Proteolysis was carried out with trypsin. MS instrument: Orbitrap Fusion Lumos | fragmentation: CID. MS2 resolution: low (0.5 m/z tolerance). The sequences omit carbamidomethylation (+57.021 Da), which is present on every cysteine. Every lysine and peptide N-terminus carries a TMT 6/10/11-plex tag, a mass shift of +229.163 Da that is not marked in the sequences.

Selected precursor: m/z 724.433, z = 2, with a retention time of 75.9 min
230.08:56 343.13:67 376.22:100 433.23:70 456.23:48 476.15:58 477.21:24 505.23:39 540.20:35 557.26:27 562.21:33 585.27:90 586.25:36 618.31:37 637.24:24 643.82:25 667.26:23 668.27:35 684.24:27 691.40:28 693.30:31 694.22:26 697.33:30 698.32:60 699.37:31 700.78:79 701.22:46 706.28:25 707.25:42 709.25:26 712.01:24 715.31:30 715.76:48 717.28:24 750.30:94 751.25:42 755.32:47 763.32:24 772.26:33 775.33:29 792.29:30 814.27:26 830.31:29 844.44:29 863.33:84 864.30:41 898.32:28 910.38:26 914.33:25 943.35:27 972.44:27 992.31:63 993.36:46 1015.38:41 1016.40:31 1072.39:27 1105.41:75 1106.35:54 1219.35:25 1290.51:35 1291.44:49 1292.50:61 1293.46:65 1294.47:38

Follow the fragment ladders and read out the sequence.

The uncharged mass of the precursor at m/z 724.433 (2+) is 1446.851 Da.

y ions, from the C-terminus, starting at water plus a proton (19.018):
y1 376.22: +357.20 = K(+229.16)
y2 433.23: +57.01 = G
y3 562.21: +128.98 = E
y4 693.30: +131.09 = M
y5 750.30: +57.00 = G
y6 863.33: +113.03 = L/I
y7 992.31: +128.98 = E
y8 1105.41: +113.10 = L/I
Final y -> MH+: 342.45 = L/I with the terminal +229.16

b series read N-terminus first; origin at a proton (1.007):
b1 343.13: +342.12 = L/I with the terminal +229.16
b2 456.23: +113.10 = L/I
b3 585.27: +129.04 = E
b4 698.32: +113.05 = L/I
b5 755.32: +57.00 = G
b7 1015.38: +260.06 = a mass that would fit E + M, or F + L/I, or L/I + M(+15.99), or P + Y
b8 1072.39: +57.01 = G
Last b ion to MH+ minus water: 357.46 = K(+229.16)

Matched to LIELGMEGK, 1446.852 Da calc. The steps do not tell L from I, so the letters chosen there are not shown by the ladders.

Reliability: very strong, 99%
Matched peaks:
b1 343.13
y1 376.22
y2 433.23
b2 456.23
a3 557.26
y3 562.21
b3 585.27
b3 13C 586.25
y4 693.30
b4 698.32
b4 13C 699.37
prec-H2O²⁺ 715.31
y5 750.30
y5 13C 751.25
b5 755.32
y6 863.33
y6 13C 864.30
y7 992.31
y7 13C 993.36
b7 1015.38
b7 13C 1016.40
b8 1072.39
y8 1105.41
y8 13C 1106.35